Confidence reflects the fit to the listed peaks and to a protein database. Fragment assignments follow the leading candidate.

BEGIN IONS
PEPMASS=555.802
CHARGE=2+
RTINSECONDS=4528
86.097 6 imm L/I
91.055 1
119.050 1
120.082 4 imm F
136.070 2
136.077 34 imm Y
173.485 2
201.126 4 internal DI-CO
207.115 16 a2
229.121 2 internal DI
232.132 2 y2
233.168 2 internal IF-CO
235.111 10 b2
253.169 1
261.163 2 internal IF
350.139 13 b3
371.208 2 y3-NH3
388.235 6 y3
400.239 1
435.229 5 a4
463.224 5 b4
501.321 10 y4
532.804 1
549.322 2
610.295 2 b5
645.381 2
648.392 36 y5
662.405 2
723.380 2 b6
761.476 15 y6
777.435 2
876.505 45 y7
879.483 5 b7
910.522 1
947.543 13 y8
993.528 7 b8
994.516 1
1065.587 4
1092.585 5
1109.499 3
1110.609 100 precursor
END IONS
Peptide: YADIFLRNV
Confidence: near certain, 99%
Elemental formula: C52H79N13O14
Bond coverage: 8 of 8
Neutral mass: 1109.589 Da

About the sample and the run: Sample: Homo sapiens. Recorded for this sample: run type: fraction series; strain: SK-N-MC expressing HLA-A*02:01; material: cells; health: Ewing sarcoma; treatment: untreated; extract: HLA class I peptides (bb7.2 immunoprecipitation); fraction: 8. Enzyme: none (no digestion step). Data were collected on Orbitrap Fusion.